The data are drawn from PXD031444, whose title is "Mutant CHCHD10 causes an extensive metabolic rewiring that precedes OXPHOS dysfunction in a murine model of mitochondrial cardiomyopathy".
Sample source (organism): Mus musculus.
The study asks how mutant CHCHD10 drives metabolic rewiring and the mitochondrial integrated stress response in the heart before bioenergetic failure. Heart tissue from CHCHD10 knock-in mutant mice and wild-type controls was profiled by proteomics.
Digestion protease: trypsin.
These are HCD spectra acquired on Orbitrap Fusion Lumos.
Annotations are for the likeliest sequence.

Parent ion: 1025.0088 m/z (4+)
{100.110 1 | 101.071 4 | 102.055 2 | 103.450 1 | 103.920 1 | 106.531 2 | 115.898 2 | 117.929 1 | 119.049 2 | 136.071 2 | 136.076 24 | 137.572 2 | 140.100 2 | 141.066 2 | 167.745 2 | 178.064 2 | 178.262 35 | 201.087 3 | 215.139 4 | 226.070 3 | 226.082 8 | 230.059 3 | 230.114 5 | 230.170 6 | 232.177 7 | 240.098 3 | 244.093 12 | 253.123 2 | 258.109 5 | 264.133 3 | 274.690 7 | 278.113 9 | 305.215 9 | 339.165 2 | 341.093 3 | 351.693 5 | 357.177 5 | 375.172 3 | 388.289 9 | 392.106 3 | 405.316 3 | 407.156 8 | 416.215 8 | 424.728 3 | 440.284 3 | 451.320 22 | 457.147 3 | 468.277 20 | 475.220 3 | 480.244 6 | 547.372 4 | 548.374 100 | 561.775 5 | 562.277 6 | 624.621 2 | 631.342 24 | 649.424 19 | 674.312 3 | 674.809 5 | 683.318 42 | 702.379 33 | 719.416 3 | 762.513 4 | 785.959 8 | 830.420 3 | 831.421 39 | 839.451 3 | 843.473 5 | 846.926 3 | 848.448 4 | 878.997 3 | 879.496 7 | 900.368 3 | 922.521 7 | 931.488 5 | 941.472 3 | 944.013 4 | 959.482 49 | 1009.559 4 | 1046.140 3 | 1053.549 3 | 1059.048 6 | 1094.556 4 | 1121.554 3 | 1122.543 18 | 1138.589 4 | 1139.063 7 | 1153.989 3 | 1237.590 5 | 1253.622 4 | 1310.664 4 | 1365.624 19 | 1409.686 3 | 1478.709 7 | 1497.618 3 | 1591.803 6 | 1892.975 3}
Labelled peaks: imm(Q) (101.071); imm(E) (102.055); imm(Y) (136.076); int AE (201.087); int LT (215.139); int NE-H2O (226.082); int TQ (230.114); int EQ-H2O (240.098); int NE (244.093); int EQ (258.109); y2++ (274.690); int YN (278.113); intact tag (305.215); int NEI-H2O (339.165); int NEI (357.177); int C[Carbamidomethyl]LT (375.172); int C[Carbamidomethyl]C[Carbamidomethyl]A (392.106); int YNE (407.156); a1+ (440.284); y1+ (451.320); b1+ (468.277); y2+ (548.374); b2+ (631.342); y3+ (649.424); b3+ (702.379); y4+ (762.513); y8++ (785.959); b4+ (831.421); y9++ (843.473); y10++ (878.997); y10++ M+1 (879.496); a5+ (931.488); b5-H2O+ (941.472); b5+ (959.482); y6+ (1009.559); y13++ (1059.048); a6+ (1094.556); b6+ (1122.543); y14++ (1139.063); y16++ (1253.622); b8+ (1365.624); b9+ (1478.709); b10+ (1591.803)
Hits:
- [TMTpro]-YYAEQYNEILTQC[Carbamidomethyl]C[Carbamidomethyl]AEADK[TMTpro]ESC[Carbamidomethyl]LTPK[TMTpro] (0.99)
Chemical formula: C159[13C]21H281N37[15N]6O58S3 | Calculated mass: 4096.0049 Da | Bond coverage: 19 of 25 | Precursor neutral mass: 4096.006 Da | Order taken from the database: N7-E8, T11-Q12, C14-E16, K19-E20, S21-C22